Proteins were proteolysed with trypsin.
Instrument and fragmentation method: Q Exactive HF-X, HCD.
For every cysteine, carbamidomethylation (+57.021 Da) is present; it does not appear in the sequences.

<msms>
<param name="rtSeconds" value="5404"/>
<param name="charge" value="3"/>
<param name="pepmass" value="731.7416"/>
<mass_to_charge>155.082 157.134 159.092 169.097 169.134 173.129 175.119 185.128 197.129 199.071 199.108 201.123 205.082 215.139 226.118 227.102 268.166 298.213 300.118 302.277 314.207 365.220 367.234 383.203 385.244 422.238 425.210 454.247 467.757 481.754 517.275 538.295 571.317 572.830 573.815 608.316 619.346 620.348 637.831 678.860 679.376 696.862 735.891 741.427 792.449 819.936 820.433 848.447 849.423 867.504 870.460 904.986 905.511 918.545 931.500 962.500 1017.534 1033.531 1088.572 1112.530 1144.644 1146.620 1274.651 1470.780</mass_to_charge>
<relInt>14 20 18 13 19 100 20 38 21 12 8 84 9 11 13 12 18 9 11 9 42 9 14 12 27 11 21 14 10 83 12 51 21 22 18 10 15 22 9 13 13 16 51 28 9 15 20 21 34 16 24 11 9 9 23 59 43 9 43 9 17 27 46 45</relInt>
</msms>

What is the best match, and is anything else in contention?
TVLALGPAPVWAFEGISSHLK (0.99)

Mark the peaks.
- 155.082: internal GP
- 157.134: internal LA-28
- 159.092: imm W
- 169.097: internal PA
- 169.134: internal PV-28
- 173.129: a2
- 185.128: internal LA
- 197.129: internal PV
- 201.123: b2
- 226.118: internal GPA
- 268.166: internal LGP
- 298.213: internal LAL
- 314.207: b3
- 365.220: internal PAPV
- 367.234: b4-18
- 385.244: b4
- 454.247: internal APVW
- 571.317: y5
- 637.831: y11(2+)
- 735.891: y13(2+)
- 741.427: y7
- 819.936: y15(2+)
- 820.433: y15(2+) iso1
- 848.447: y16(2+)
- 870.460: y8
- 904.986: y17(2+)
- 931.500: y18-18(2+)
- 1017.534: y9
- 1088.572: y10
- 1274.651: y11
- 1470.780: y13

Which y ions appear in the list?
y5, y7, y8, y9, y10, y11, y13, y15, y16 and y17.

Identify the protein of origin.
peptidyl-tRNA hydrolase (Esi_0305_0017, D7FWG4), residues 140 to 160; the same sequence is also encoded elsewhere (other genes: 1).

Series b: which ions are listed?
b2, b3 and b4.